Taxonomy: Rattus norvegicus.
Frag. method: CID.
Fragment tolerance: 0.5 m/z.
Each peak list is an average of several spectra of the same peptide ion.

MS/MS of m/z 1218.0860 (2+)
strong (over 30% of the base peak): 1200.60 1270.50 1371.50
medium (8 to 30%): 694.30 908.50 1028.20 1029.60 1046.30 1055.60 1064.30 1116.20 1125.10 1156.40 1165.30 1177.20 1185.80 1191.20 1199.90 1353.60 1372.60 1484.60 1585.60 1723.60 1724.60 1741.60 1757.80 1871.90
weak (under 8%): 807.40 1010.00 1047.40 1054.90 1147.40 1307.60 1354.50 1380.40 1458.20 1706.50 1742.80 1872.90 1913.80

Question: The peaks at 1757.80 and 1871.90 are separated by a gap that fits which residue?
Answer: The peaks are 114.10 apart, matching asparagine (N) with residue mass 114.04.

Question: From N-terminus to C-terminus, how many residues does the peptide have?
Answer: Peptide length = 22 residues.

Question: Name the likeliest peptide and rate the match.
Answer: SVTEFNGDTITNTM[Oxidation]TLGDIVYK, 0.99

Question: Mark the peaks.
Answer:
y6	694.30
y7	807.40
y8	908.50
y18^2	1010.00
b10-H2O	1046.30
y9	1055.60
b10	1064.30
y20^2	1125.10
b11-H2O	1147.40
y10	1156.40
b11	1165.30
y11	1270.50
y12-H2O	1353.60
y12	1371.50
y12 13C	1372.60
b13	1380.40
y13	1484.60
y14	1585.60
b16-H2O	1723.60
b16	1741.60
y16	1757.80
y17	1871.90
y17 13C	1872.90
b18	1913.80

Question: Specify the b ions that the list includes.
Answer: b10, b11, b13, b16 and b18.

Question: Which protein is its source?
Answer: Fatty acid-binding protein, liver (Fabp1, P02692), residues 100 to 121.

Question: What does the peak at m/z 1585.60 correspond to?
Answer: The ion y14 gives the peak at m/z 1585.60; it corresponds to the last 14 residues (TITNTMTLGDIVYK), charge 1+.